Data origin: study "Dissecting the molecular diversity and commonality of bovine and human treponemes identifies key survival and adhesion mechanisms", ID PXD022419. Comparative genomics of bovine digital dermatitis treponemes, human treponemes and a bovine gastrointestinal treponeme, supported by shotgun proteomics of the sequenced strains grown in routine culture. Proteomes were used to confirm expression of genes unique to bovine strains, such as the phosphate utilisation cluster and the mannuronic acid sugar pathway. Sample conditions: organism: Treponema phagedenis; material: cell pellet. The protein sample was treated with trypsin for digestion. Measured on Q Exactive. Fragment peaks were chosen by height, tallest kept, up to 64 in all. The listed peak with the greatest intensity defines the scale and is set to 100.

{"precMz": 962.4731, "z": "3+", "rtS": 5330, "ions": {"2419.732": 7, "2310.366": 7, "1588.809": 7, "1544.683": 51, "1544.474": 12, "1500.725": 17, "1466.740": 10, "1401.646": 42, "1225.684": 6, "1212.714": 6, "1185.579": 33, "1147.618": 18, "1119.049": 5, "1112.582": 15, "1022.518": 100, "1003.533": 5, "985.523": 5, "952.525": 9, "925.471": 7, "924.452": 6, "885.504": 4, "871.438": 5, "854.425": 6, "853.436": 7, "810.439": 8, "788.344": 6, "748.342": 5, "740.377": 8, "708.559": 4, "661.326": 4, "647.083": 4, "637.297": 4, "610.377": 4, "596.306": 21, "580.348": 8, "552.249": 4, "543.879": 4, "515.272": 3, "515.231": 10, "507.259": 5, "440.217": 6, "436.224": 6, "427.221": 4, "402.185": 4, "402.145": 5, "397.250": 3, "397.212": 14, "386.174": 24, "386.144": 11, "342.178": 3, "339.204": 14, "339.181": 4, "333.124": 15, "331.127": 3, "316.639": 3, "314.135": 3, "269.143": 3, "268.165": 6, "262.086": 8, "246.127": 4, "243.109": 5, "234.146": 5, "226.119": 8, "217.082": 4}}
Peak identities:
internal-SE 217.08
internal-PQ 226.12
y2 234.15
b2 262.09
internal-PDT 314.14
b3 333.12
internal-LPQ 339.20
y3 397.21
b4-H2O 402.15
internal-LQC(+57.02) 402.19
internal-PDTI 427.22
y4-H2O 507.26
b5-H2O 515.23
internal-PQLLQ 580.35
y5 596.31
internal-PQLLQC(+57.02) 740.38
y7 810.44
b8 871.44
y8 925.47
y9 1022.52
b10 1112.58
y10 1185.58
y12 1401.65
y13 1500.73
Best candidate: M(+15.99)NASLPQLLQC(+57.02)IVSEYPDTIAQYSK, probability 99%
Modified residues: oxidation on M1 and carbamidomethylation on C11 | Monoisotopic mass: 2884.3987 Da | Precursor mass error: -0.4 ppm | Cleavages seen: 13 of 24 | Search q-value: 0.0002 | Neutral mass: 2884.397 Da | Order not fixed by the main ion series: M1-N2, S4-L8, L9-Q10, C11-I12, S14-E15, T19-I20, A21-Q22, S24-K25